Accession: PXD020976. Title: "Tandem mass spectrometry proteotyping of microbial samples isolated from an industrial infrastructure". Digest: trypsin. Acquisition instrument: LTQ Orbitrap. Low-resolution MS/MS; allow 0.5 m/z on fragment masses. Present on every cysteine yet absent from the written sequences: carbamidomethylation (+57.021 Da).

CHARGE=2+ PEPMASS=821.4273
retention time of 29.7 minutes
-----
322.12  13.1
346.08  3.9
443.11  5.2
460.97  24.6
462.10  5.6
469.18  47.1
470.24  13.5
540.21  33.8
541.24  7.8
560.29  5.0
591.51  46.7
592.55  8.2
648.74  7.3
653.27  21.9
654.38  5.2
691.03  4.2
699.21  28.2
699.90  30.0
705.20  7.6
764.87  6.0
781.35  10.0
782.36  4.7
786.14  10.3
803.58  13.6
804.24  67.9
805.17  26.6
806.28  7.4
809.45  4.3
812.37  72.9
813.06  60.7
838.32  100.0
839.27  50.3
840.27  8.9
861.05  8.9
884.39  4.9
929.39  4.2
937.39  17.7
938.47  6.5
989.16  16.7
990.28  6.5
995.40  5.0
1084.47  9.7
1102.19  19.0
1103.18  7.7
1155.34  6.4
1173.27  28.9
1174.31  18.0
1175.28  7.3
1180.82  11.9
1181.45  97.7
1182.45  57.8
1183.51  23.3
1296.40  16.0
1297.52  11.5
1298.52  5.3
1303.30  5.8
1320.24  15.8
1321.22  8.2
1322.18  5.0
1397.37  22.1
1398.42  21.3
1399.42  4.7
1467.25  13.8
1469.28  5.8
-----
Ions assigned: {"322.12": "y2 +FR", "540.21": "y4 +AF", "653.27": "y5 +L", "781.35": "y6 +Q", "838.32": "y7 +G", "937.39": "y8 +V", "1084.47": "y9 +F", "1181.45": "y10 +P", "591.51": "y10++", "1296.40": "y11 +D", "648.74": "y11++", "1397.37": "y12 +T", "699.21": "y12++", "764.87": "y13++ +M", "346.08": "b3 +IMT", "460.97": "b4 +D", "705.20": "b6 +PF", "804.24": "b7 +V", "861.05": "b8 +G", "989.16": "b9 +Q", "1102.19": "b10 +L", "1173.27": "b11 +A", "1320.24": "b12 +F", "443.11": "b4-H2O", "786.14": "b7-H2O", "1155.34": "b11-H2O", "1303.30": "b12-NH3", "469.18": "y3 or y8++", "812.37": "parent-H2O++", "813.06": "parent-NH3++", "462.10": "b4 iso1", "541.24": "y4 iso1", "654.38": "y5 iso1", "782.36": "y6 iso1", "805.17": "b7 iso1", "839.27": "y7 iso1", "938.47": "y8 iso1", "990.28": "b9 iso1", "1103.18": "b10 iso1", "1174.31": "b11 iso1", "1182.45": "y10 iso1", "1297.52": "y11 iso1", "1321.22": "b12 iso1", "1398.42": "y12 iso1"}
Best hit: IMTDPFVGQLAFFR
P(correct): 0.99
PTMs: none; Explained intensity: 85%; Bond coverage: 12 of 13; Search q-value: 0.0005; Observed mass: 1640.840 Da